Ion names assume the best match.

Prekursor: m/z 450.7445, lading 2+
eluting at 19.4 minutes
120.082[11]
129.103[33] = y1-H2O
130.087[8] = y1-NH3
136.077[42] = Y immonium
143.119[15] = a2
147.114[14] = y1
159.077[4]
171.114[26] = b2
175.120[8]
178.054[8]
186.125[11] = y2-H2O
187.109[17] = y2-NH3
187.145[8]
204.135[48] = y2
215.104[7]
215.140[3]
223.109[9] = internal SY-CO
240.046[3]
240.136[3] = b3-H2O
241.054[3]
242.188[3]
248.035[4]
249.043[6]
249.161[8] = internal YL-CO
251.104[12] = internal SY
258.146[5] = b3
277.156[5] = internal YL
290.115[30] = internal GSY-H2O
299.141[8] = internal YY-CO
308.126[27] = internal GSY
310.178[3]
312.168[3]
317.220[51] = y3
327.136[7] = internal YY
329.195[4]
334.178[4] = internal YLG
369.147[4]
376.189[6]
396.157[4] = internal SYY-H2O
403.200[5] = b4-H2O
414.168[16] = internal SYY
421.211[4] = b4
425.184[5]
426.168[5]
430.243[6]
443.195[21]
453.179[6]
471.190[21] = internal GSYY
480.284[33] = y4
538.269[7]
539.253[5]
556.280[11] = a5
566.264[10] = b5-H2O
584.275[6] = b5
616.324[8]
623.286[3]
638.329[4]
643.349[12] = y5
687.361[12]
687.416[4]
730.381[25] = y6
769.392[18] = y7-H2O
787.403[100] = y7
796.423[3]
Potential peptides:
  IGSYYLGK (confidence 99%)
Modifications: none | Formula: C43H65N9O12 | Mass error: -0.9 ppm | Matched intensity: 79% | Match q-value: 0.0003 | From protein: RNA polymerase alpha subunit C-terminal domain-containing protein (KsCSTR_05280, Q1Q053) | Position in protein: 93-100 | Order not shown by the fragments: none

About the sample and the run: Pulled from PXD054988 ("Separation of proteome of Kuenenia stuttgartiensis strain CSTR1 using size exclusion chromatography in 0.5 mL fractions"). The sample derives from Candidatus Kuenenia stuttgartensis. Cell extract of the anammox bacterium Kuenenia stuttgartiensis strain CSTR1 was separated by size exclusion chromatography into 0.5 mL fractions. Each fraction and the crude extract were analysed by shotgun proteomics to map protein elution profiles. Cleavage enzyme: trypsin. The peptide ions were fragmented by HCD; the mass spectrometer was Orbitrap Fusion.